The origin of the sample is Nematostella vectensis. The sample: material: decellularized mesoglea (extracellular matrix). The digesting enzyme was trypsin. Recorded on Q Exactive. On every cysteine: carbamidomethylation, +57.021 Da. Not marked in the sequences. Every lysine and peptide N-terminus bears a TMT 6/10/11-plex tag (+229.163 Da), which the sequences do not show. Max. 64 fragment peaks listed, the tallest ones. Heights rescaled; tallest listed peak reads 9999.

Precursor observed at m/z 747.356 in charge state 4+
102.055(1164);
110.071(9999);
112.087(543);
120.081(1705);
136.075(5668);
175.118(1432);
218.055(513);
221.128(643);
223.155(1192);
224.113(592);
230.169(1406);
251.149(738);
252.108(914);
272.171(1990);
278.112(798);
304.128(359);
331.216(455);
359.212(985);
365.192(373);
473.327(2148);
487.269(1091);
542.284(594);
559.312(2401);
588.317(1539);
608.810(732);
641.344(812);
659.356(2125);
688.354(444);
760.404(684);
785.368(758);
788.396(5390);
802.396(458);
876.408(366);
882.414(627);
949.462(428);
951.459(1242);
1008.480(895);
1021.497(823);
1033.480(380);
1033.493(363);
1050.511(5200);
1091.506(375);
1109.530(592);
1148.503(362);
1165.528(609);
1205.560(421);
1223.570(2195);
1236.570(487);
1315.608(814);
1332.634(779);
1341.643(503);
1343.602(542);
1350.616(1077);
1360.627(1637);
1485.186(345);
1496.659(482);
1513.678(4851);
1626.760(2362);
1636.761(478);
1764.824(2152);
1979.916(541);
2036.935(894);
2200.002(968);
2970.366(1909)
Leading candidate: EQTAEYGTNHIYNADTFNEMRPR 0.99
Monoisotopic mass: 2985.3878 Da; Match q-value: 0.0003; Source protein: Alpha-N-acetylglucosaminidase (NEMVEDRAFT_v1g89359, A7RQ06); Position in protein: 236-258; Neutral mass: 2985.395 Da; Stretches of unproven order: M20-R21
Assigned peaks:
102.055 immonium E
110.071 immonium H
112.087 immonium R-NH3
120.081 immonium F
136.075 immonium Y
175.118 y1
223.155 internal-HI-CO
224.113 internal-NH-CO
230.169 tag ion
251.149 internal-HI
252.108 internal-NH
272.171 y2
278.112 internal-YN
331.216 a1
359.212 b1
365.192 internal-NHI
487.269 b2
542.284 y4-NH3
559.312 y4
588.317 b3
641.344 b4-H2O
659.356 b4
688.354 y5
760.404 a5
785.368 y6-NH3
788.396 b5
802.396 y6
882.414 y14++
949.462 y7
951.459 b6
1008.480 b7
1033.493 y8-NH3
1050.511 y8
1109.530 b8
1148.503 y9-NH3
1165.528 y9
1205.560 b9-H2O
1223.570 b9
1236.570 y10
1332.634 a10
1343.602 b10-NH3
1350.616 y11
1360.627 b10
1496.659 y12-NH3
1513.678 y12
1626.760 y13
1636.761 b12